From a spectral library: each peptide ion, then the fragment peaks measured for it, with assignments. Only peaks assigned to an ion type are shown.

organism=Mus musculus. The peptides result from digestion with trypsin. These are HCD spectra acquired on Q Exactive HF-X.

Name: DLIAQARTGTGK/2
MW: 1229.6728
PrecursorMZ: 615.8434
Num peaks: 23
86.097 659 L/I immonium
101.072 82 Q immonium
129.102 999 y1-H2O
130.087 183 y1-NH3
147.113 278 y1
201.123 668 a2
204.135 145 y2
229.118 866 b2
342.203 257 b3
409.730 64 y8^2
413.238 93 b4
445.246 321 y9^2
463.253 72 y5
501.790 395 y10^2
558.331 143 y11^2
606.839 95 precursor-H2O^2
607.331 107 precursor-NH3^2
619.354 63 y6
690.385 229 y7
818.445 339 y8
872.456 88 y9-NH3
889.485 927 y9
1002.571 183 y10
Posterior probability: 99%

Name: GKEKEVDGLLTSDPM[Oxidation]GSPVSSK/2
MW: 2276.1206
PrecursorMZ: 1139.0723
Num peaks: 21
321.177 115 y3
443.258 83 b4
517.300 348 y5
554.294 86 b5-H2O
572.308 78 b5
671.367 260 b6
786.399 592 b7
841.443 381 y9-CH4SO
843.432 92 b8
905.440 999 y9
956.498 276 b9
1069.583 271 b10
1130.043 101 precursor-H2O^2
1208.546 181 y12
1257.647 129 b12
1321.633 156 y13
1354.677 86 b13-H2O
1372.708 709 b13
1427.730 179 y15-CH4SO
1491.716 239 y15
1606.752 86 y16
Posterior probability: 99%